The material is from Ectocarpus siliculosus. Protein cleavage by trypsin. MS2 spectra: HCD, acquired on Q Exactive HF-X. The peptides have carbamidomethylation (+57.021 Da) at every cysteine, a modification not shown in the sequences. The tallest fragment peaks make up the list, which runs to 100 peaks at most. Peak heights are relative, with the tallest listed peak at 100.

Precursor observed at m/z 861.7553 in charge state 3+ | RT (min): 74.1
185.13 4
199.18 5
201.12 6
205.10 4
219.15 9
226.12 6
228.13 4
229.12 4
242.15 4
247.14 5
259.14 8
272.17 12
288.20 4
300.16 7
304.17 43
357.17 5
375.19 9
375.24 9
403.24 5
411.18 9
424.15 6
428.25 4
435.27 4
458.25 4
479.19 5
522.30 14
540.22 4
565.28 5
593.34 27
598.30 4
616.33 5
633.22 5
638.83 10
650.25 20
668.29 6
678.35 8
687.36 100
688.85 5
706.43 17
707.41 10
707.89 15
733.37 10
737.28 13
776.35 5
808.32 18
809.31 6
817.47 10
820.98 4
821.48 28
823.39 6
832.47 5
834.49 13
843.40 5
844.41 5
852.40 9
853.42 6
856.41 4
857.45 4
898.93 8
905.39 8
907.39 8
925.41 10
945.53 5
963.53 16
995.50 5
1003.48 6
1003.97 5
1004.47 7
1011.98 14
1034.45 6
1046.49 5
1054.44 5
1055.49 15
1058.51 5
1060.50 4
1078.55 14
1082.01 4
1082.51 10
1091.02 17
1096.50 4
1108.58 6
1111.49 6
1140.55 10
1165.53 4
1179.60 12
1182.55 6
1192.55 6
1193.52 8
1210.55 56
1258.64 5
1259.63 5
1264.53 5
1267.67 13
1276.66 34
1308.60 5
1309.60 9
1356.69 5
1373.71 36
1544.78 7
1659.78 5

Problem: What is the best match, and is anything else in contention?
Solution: VGFVASPEHDGNPPTDEQLASFLR (confidence 0.99)

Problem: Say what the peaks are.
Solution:
int(LA)	185.13
int(GF)	205.10
int(FV-CO)	219.15
int(QL)	242.15
int(FV)	247.14
y2	288.20
b3	304.17
a4	375.24
b4	403.24
y3	435.27
y4	522.30
y5	593.34
y11++	638.83
int(PEHDGN)	650.25
int(PPTDEQ)	668.29
y12-H2O++	678.35
y12++	687.36
y6	706.43
y7	834.49
y16++	898.93
y8	963.53
y18-NH3++	1003.48
y18++	1011.98
y19-H2O++	1046.49
y19++	1055.49
y9	1078.55
y20-H2O++	1082.01
y20-NH3++	1082.51
y20++	1091.02
b11	1096.50
y21++	1140.55
y10	1179.60
a12	1182.55
b12-H2O	1192.55
b12-NH3	1193.52
b12	1210.55
y11-H2O	1258.64
y11-NH3	1259.63
y11	1276.66
y12-NH3	1356.69
y12	1373.71
y14	1544.78
y15	1659.78

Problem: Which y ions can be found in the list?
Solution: y2, y3, y4, y5, y6, y7, y8, y9, y10, y11, y12, y14, y15, y16, y18, y19, y20 and y21.